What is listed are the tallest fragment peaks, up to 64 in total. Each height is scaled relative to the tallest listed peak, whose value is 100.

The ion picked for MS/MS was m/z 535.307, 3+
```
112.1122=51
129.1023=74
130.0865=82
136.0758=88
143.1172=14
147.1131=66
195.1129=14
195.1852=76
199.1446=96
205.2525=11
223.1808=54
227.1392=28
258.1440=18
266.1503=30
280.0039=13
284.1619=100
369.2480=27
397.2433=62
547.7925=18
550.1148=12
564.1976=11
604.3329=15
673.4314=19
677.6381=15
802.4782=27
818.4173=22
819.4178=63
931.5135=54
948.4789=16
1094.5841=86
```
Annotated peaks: y1 = 147.11 | y6 = 673.43 | y7 = 802.48 | y8 = 931.51 | y9 = 1094.58 | y9^2 = 547.79 | y10^2 = 604.33 | b2 = 227.14 | b3 = 284.16 | b4 = 397.24 | y1-18 = 129.10 | y1-17 = 130.09 | b3-18 = 266.15 | a1 = 112.11 | a2 = 199.14 | a4 = 369.25 | internal-SGL = 258.14 | immonium Y = 136.08
Interpretation: (+26.02)-ISGLIYEETRGVLK [good]
Mods: an acetaldehyde adduct on the N-terminus
Calculated monoisotopic mass: 1602.8981 Da
Share of listed intensity explained: 74%
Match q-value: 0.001
From protein: Histone H4 (H4C1, P62805)
Position in protein: 47-60
Species: Homo sapiens
Observed mass: 1602.899 Da
Order not shown by the fragments: I1-S2, T9-L13

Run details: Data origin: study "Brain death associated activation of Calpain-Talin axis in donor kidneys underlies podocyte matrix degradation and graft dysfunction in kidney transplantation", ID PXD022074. Source species: Homo sapiens. Sample details: run type: fraction series; material: kidney cortex biopsy, pooled; fraction: gel slice 23. Peptides were produced with trypsin as the protease. Spectrometer: Q Exactive HF.